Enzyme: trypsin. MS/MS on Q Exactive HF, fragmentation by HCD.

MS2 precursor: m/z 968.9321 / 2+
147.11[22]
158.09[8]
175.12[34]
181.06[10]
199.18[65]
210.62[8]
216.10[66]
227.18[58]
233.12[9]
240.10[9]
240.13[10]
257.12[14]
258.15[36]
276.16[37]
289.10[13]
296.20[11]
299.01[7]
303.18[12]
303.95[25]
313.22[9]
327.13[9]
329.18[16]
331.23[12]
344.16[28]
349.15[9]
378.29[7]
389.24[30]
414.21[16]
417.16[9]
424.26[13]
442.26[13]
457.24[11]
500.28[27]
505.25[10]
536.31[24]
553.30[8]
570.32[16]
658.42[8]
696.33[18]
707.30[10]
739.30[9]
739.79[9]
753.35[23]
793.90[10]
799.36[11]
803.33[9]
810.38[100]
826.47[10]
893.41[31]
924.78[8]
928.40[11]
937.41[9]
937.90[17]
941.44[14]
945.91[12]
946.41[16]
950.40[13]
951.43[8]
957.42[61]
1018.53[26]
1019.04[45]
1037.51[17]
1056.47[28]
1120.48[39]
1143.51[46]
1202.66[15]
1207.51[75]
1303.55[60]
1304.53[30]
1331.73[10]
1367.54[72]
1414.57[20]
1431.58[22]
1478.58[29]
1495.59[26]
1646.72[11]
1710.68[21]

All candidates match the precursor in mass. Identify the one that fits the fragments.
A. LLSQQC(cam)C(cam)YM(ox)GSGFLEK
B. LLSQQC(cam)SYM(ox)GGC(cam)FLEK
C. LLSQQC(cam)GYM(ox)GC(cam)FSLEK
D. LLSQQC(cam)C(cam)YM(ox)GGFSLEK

(B)

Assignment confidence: 0.99
Labelled peaks:
y1+	147.11
y2+	276.16
y3+	389.24
y4+	536.31
y5+	696.33
y6+	753.35
y7+	810.38
y8+	957.42
y9+	1120.48
y10+	1207.51
y11+	1367.54
y12+	1495.59
y14+	1710.68
b2+	227.18
b4+	442.26
b5+	570.32
y2-H2O+	258.15
y8-CH4SO+	893.41
y9-CH4SO+	1056.47
y10-CH4SO+	1143.51
y11-CH4SO+	1303.55
y12-NH3+	1478.58
y12-H2O++	739.30
y12-NH3++	739.79
y13-H2O++	803.33
b3-H2O+	296.20
b4-H2O+	424.26
b5-NH3+	553.30
a2+	199.18
SQ internal	216.10
QQ internal	257.12
QC(cam) internal	289.10
LSQ internal	329.18
SQQ internal	344.16
QQC(cam) internal	417.16
LSQQ internal	457.24